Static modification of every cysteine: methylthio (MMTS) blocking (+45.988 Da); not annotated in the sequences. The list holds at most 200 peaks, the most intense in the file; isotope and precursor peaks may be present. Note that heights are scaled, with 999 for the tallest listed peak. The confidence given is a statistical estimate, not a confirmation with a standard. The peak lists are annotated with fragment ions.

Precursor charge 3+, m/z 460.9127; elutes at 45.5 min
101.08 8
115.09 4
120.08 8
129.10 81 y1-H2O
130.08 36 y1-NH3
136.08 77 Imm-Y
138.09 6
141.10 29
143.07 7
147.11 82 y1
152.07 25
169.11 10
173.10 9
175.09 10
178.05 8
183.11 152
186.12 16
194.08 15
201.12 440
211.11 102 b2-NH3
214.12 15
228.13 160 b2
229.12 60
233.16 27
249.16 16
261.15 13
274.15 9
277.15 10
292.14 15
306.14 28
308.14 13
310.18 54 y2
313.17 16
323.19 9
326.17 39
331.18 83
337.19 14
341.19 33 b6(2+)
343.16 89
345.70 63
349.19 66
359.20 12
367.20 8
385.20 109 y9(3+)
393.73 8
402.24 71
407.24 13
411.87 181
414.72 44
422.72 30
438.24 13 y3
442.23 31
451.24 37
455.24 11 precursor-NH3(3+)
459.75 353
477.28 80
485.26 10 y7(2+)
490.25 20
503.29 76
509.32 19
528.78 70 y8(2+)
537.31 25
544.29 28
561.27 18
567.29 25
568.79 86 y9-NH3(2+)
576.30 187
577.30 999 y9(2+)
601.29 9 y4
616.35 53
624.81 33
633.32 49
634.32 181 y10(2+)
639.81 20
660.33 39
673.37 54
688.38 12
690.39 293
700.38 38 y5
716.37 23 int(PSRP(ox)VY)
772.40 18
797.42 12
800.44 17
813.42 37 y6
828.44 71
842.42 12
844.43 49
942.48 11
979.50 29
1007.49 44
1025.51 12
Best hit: LNPSRP(ox)VYQYK (prob. 50%); alternatively LNP(ox)SRPVYQYK (prob. 15%); alternatively other (prob. 35%)
The peaks do not settle the modification site.
Observed mass: 1379.716 Da

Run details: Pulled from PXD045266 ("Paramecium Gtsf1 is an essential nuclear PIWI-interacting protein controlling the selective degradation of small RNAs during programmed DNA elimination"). organism=Paramecium triaurelia. The sample: strain: 51; material: whole cells; time: about 1.5 h before onset of autogamy; extract: anti-FLAG immunoprecipitation. Digestion protease: trypsin. MS used: LTQ Orbitrap Elite.